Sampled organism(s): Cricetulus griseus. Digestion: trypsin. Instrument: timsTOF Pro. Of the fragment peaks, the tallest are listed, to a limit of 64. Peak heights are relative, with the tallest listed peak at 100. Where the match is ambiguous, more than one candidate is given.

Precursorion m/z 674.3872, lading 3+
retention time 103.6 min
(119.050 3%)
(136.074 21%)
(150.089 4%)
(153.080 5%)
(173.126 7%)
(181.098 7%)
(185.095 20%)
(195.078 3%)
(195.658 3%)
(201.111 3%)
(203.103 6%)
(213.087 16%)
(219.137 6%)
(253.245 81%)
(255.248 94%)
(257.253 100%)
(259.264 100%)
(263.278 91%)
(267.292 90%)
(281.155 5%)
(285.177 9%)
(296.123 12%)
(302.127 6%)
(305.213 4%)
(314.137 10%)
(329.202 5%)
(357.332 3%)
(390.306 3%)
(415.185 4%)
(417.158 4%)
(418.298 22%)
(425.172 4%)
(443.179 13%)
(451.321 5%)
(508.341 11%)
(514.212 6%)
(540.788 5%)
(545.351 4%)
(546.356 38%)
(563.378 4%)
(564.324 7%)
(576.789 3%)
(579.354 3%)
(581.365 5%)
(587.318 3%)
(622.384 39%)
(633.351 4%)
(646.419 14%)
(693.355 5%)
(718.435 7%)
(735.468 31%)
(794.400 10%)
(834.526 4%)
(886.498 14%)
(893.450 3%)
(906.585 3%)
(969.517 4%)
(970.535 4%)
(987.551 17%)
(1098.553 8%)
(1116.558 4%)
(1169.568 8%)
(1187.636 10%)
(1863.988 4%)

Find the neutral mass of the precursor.
That works out to 2020.140 Da: (m/z − 1.00728) × 3.

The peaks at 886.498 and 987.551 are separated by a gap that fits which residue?
The separation is 101.053, consistent with threonine (T) at residue mass 101.048.

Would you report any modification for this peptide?
Yes - a TMTpro tag on the N-terminus and a TMTpro tag on K13.

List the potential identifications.
[TMTpro]-LQQPDTEAVLNGK[TMTpro] [almost certain, 99%]

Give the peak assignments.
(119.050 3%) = ?
(136.074 21%) = ?
(150.089 4%) = ?
(153.080 5%) = ?
(173.126 7%) = ?
(181.098 7%) = ?
(185.095 20%) = ?
(195.078 3%) = ?
(195.658 3%) = ?
(201.111 3%) = ?
(203.103 6%) = ?
(213.087 16%) = ?
(219.137 6%) = ?
(253.245 81%) = ?
(255.248 94%) = ?
(257.253 100%) = ?
(259.264 100%) = ?
(263.278 91%) = ?
(267.292 90%) = ?
(281.155 5%) = ?
(285.177 9%) = ?
(296.123 12%) = internal-PDT-H2O
(302.127 6%) = ?
(305.213 4%) = cleaved tag
(314.137 10%) = internal-PDT
(329.202 5%) = ?
(357.332 3%) = ?
(390.306 3%) = a1
(415.185 4%) = ?
(417.158 4%) = internal-DTEA
(418.298 22%) = b1
(425.172 4%) = ?
(443.179 13%) = internal-PDTE
(451.321 5%) = y1
(508.341 11%) = y2
(514.212 6%) = internal-PDTEA
(540.788 5%) = ?
(545.351 4%) = ?
(546.356 38%) = b2
(563.378 4%) = ?
(564.324 7%) = ?
(576.789 3%) = ?
(579.354 3%) = ?
(581.365 5%) = ?
(587.318 3%) = ?
(622.384 39%) = y3
(633.351 4%) = ?
(646.419 14%) = a3
(693.355 5%) = ?
(718.435 7%) = y4-NH3
(735.468 31%) = y4
(794.400 10%) = ?
(834.526 4%) = y5
(886.498 14%) = b5
(893.450 3%) = ?
(906.585 3%) = ?
(969.517 4%) = ?
(970.535 4%) = ?
(987.551 17%) = b6
(1098.553 8%) = ?
(1116.558 4%) = ?
(1169.568 8%) = ?
(1187.636 10%) = b8
(1863.988 4%) = ?